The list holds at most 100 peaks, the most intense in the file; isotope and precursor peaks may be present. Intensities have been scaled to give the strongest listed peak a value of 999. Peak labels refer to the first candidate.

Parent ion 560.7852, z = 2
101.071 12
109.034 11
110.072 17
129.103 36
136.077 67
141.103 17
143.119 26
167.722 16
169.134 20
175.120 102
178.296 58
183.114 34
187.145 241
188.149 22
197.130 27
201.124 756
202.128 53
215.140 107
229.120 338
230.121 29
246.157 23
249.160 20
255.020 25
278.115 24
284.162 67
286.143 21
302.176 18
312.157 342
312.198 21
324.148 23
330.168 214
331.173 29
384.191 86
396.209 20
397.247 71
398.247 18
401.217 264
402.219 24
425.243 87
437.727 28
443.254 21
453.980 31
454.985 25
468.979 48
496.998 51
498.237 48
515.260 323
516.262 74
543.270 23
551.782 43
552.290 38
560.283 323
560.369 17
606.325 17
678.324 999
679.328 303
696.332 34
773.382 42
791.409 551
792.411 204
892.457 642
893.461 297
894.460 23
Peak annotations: imm Y 136.077, y(1)+ 175.120, internal LT-CO 187.145, internal LT-CO iso1 188.149, internal LT-H2O 197.130, a(2)+ 201.124, a(2)+ iso1 202.128, internal LT 215.140, b(2)+ 229.120, b(2)+ iso1 230.121, internal YN 278.115, a(3)+ 302.176, b(3)-H2O+ 312.157, b(3)+ 330.168, b(3)+ iso1 331.173, y(3)-NH3+ 384.191, y(6)++ 396.209, y(3)+ 401.217, y(3)+ iso1 402.219, b(4)-H2O+ 425.243, y(7)-H2O++ 437.727, b(4)+ 443.254, y(4)-NH3+ 498.237, y(4)+ 515.260, y(4)+ iso1 516.262, precursor-H2O++ 551.782, y(5)+ 678.324, y(5)+ iso1 679.328, y(6)+ 791.409, y(6)+ iso1 792.411, y(7)+ 892.457, y(7)+ iso1 893.461, y(7)+ iso2 894.460
Likeliest peptide: DLTLYNPER, high
Monoisotopic mass: 1119.5560 Da
Share of listed intensity explained: 84%
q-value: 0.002
Protein match: Insulin-like growth factor 2 mRNA-binding protein 1 (IGF2BP1, Q9NZI8)
Measured neutral mass: 1119.556 Da
Order not shown by the fragments: D1-L2, P7-E8

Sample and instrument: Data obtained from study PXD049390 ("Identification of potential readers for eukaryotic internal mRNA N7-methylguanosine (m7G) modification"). organism=Homo sapiens. The sample: strain: HepG2; material: cell lysate; extract: biotinylated RNA probe streptavidin pull-down; fraction: gel band 04. Proteins were digested with trypsin. The measurements were made on Orbitrap Fusion Lumos.